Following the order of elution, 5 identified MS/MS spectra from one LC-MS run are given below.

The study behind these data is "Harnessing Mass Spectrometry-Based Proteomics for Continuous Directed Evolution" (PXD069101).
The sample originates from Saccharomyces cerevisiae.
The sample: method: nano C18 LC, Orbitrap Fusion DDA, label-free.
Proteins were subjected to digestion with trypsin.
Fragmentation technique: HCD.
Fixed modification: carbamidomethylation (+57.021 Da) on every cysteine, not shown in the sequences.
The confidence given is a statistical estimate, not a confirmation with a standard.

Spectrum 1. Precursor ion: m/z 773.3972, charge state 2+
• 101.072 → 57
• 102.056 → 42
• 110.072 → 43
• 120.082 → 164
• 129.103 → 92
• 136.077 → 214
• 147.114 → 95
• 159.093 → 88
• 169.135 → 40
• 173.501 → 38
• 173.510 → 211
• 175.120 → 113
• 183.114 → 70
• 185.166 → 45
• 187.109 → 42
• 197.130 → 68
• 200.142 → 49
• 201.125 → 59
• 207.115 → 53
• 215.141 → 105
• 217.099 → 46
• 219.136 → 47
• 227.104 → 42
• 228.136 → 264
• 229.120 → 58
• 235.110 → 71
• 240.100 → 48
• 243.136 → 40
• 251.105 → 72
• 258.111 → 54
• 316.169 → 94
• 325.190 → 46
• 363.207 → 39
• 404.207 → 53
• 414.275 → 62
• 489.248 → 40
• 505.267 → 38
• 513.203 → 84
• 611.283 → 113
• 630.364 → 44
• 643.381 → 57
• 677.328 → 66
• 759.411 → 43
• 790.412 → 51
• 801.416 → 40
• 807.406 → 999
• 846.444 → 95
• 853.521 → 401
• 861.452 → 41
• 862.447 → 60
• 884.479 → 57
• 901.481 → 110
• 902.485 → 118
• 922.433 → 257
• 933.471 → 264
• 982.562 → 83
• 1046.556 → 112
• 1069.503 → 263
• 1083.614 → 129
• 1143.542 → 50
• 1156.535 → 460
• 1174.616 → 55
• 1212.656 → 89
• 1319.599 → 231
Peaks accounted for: 175.120 [y1] | 630.364 [y6] | 759.411 [y7] | 846.444 [y8] | 933.471 [y9] | 1046.556 [y10] | 1174.616 [y11] | 243.136 [b2] | 102.056 [a1] | 215.141 [a2] | 101.072 [imm Q]
Peptide call: ELEQLSSEALEAAR
Chance of being right: 90%

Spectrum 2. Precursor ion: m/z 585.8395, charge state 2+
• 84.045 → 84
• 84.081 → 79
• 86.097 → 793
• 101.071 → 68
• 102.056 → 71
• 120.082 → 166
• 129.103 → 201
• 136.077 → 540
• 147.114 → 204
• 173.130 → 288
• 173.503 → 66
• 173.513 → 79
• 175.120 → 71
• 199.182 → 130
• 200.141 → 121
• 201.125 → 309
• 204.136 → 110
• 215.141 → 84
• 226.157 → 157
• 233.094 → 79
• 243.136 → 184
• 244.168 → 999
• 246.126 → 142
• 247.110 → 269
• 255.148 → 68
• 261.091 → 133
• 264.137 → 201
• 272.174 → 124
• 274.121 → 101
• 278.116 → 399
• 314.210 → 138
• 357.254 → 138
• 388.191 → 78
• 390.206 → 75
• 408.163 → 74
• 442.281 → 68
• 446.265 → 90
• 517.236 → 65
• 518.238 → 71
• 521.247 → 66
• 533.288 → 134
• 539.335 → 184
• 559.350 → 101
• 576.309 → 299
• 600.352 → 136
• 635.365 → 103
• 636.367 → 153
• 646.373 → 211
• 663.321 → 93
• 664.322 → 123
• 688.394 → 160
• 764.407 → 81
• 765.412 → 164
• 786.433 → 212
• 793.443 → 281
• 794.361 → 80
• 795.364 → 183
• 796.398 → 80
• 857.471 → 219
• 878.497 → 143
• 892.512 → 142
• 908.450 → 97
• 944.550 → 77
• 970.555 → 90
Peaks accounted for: 175.120 [y1] | 272.174 [y2] | 600.352 [y5] | 786.433 [y6] | 857.471 [y7] | 970.555 [y8] | 201.125 [b2] | 314.210 [b3] | 255.148 [y2-NH3] | 173.130 [a2] | 86.097 [imm L/I]
Peptide call: SLLAWTNIPR
Chance of being right: 85%
Next best: SLLAWTNLPR (confidence 10%)
These differ only by I and L, which have the same mass.

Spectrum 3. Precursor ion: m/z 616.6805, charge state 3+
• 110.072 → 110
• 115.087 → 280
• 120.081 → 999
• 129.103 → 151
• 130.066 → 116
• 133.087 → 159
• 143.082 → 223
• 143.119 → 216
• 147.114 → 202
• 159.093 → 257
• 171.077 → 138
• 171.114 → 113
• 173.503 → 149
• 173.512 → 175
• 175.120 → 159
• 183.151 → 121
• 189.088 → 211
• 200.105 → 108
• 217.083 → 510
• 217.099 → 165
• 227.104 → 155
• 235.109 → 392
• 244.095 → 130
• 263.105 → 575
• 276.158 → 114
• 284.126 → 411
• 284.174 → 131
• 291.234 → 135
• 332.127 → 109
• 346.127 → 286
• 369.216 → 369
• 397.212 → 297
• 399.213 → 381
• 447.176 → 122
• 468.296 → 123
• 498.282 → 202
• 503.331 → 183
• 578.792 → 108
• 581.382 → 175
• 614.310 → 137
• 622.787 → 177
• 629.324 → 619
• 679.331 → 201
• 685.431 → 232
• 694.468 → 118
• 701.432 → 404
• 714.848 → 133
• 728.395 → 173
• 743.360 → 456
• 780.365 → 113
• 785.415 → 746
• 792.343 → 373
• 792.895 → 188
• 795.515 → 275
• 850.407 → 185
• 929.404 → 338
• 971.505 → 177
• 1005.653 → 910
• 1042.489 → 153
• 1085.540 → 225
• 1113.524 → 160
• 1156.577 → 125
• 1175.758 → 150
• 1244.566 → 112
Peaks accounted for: 147.114 [y1] | 284.174 [y2] | 468.296 [y4] | 581.382 [y5] | 694.468 [y6] | 795.515 [y7] | 1005.653 [y9] | 503.331 [y9 2+] | 1175.758 [y11] | 701.432 [y13 2+] | 217.083 [b2] | 346.127 [b3] | 447.176 [b4] | 129.103 [y1-H2O] | 189.088 [a2] | 284.126 [internal-PEG] | 397.212 [internal-PEGL] | 110.072 [imm H]
Peptide call: TDETPEGLPLTILLAHK
Chance of being right: 99%

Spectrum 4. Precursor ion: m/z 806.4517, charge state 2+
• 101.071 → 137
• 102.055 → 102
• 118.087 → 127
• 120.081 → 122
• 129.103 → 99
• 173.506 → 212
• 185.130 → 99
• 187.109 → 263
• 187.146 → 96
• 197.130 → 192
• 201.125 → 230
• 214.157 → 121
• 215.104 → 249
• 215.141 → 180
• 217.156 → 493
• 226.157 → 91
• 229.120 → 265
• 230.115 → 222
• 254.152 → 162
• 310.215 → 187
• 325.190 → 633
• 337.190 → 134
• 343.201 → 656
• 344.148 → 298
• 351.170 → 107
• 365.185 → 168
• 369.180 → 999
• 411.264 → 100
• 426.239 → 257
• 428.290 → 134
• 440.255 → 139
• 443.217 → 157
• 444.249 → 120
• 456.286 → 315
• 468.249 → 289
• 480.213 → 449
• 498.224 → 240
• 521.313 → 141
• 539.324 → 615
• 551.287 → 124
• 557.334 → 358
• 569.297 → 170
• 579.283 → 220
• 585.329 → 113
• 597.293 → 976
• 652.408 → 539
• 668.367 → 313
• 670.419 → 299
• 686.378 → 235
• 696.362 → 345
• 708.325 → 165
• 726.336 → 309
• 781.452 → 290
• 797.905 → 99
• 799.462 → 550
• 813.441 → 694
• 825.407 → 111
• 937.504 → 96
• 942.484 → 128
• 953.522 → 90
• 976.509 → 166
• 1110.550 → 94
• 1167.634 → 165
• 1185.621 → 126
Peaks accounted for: 118.087 [y1] | 217.156 [y2] | 813.441 [y8] | 942.484 [y9] | 215.141 [b2] | 343.201 [b3] | 456.286 [b4] | 557.334 [b5] | 670.419 [b6] | 799.462 [b7] | 1167.634 [b11] | 197.130 [b2-H2O] | 325.190 [b3-H2O] | 539.324 [b5-H2O] | 652.408 [b6-H2O] | 781.452 [b7-H2O] | 187.146 [a2] | 428.290 [a4] | 254.152 [internal-PGV] | 344.148 [internal-DVE] | 369.180 [internal-PGVD] | 443.217 [internal-VDVE] | 444.249 [internal-TQIT] | 468.249 [internal-PGVDV] | 597.293 [internal-PGVDVE] | 101.071 [imm Q] | 102.055 [imm E]
Peptide call: ITQITIEPGVDVEVV
Chance of being right: 99%

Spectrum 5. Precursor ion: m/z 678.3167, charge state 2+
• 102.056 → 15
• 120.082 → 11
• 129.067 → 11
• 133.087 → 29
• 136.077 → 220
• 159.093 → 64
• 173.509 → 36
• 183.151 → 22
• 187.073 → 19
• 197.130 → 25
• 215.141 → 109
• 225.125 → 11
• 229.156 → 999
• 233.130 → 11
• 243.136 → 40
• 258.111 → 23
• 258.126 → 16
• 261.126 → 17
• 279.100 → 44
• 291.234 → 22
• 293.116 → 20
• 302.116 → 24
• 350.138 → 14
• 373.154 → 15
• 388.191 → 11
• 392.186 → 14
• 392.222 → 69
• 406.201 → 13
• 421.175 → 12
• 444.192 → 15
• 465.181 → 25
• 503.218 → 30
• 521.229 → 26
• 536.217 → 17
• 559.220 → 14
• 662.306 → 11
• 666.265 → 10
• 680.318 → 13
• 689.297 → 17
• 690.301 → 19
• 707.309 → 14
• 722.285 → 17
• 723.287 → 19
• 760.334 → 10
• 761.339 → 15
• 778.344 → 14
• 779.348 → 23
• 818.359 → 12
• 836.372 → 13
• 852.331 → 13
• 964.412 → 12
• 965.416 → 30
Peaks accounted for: 229.156 [y2] | 392.222 [y3] | 243.136 [b2] | 406.201 [b3] | 521.229 [b4] | 707.309 [b5] | 778.344 [b6] | 964.412 [b8] | 225.125 [b2-H2O] | 388.191 [b3-H2O] | 503.218 [b4-H2O] | 689.297 [b5-H2O] | 760.334 [b6-H2O] | 102.056 [a1] | 215.141 [a2] | 129.067 [internal-AG] | 187.073 [internal-GE] | 233.130 [internal-YP-CO] | 258.111 [internal-AGE] | 258.126 [internal-WA] | 261.126 [internal-YP] | 279.100 [internal-YD] | 293.116 [internal-EY] | 302.116 [internal-DW] | 350.138 [internal-GEY] | 373.154 [internal-DWA] | 392.186 [internal-IYD] | 421.175 [internal-AGEY] | 444.192 [internal-WAGE] | 465.181 [internal-YDW] | 536.217 [internal-YDWA] | 136.077 [imm Y] | 159.093 [imm W]
Peptide call: EIYDWAGEYPL
Chance of being right: 99%